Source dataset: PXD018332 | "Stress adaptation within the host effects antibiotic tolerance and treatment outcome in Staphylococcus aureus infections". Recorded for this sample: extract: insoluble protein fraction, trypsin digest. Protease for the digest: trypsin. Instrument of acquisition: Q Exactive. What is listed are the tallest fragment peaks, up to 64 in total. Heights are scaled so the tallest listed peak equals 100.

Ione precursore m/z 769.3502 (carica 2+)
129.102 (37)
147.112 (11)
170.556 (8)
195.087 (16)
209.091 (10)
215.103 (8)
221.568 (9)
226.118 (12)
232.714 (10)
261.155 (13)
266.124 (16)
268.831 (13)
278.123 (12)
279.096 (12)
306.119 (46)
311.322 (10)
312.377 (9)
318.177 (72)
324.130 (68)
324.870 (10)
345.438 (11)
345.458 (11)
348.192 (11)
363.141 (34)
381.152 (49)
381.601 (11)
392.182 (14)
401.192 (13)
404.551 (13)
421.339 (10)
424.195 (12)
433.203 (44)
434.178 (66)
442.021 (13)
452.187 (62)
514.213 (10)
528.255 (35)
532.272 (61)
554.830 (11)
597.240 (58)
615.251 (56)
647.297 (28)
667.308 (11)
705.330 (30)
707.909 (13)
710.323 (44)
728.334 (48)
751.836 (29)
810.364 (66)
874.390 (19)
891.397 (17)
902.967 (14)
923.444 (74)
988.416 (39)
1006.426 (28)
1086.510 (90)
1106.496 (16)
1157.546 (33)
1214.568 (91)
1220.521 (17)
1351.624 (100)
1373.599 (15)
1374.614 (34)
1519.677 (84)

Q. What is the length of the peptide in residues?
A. 14 residues long.

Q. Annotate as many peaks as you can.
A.
y1 147.112
y2 261.155
y3 318.177
y4 433.203
y5 532.272
y6 647.297
y7 810.364
y8 923.444
y9 1086.510
y10 1157.546
y11 1214.568
y12 1351.624
b3 324.130
b4 381.152
b5 452.187
b6 615.251
b7 728.334
b8 891.397
b9 1006.426
b11 1220.521
y1-H2O 129.102
y12-H2O++ 667.308
b3-H2O 306.119
b4-H2O 363.141
b5-H2O 434.178
b6-H2O 597.240
b7-H2O 710.323
b9-H2O 988.416
a5 424.195
internal GH 195.087
internal DV 215.103
internal HGA 266.124
internal YD 279.096
internal AYL 348.192
internal LYD 392.182

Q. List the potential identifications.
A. EGHGAYLYDVDGNK (prob. 99%)